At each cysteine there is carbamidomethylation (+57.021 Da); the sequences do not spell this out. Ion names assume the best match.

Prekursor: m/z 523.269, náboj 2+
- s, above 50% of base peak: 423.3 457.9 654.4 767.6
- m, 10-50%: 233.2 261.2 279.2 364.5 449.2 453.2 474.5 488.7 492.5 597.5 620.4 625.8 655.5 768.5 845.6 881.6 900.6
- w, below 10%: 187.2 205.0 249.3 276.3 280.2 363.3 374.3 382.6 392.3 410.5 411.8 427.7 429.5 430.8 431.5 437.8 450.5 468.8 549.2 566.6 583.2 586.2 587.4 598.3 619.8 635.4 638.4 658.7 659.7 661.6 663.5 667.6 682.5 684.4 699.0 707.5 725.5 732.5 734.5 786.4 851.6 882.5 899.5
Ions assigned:
m/z 276.3: y2
m/z 423.3: y3
m/z 597.5: y5
m/z 654.4: y6
m/z 767.6: y7
m/z 279.2: b2
m/z 392.3: b3
m/z 899.5: b8
m/z 450.5: b8(2+)
m/z 261.2: b2-18
m/z 374.3: b3-18
m/z 881.6: b8-18
m/z 364.5: a3
m/z 655.5: y6+i
m/z 768.5: y7+i
m/z 882.5: b8-18+i
Top candidate: (+27.99)-IHIGSSFEK
Estimated confidence: fairly confident
Modified residues: formylation on the N-terminus; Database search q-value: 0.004; Protein's organism: Homo sapiens; Residues whose order the peaks leave open: I1-H2

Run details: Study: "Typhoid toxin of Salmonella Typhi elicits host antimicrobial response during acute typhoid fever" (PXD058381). The analysed material came from Homo sapiens. Experimental condition: material: blood plasma, immunodepleted of 14 abundant proteins. Digested with trypsin. Acquisition details: instrument LTQ Orbitrap Elite, fragmentation CID. Low-resolution MS/MS; allow 0.5 m/z on fragment masses.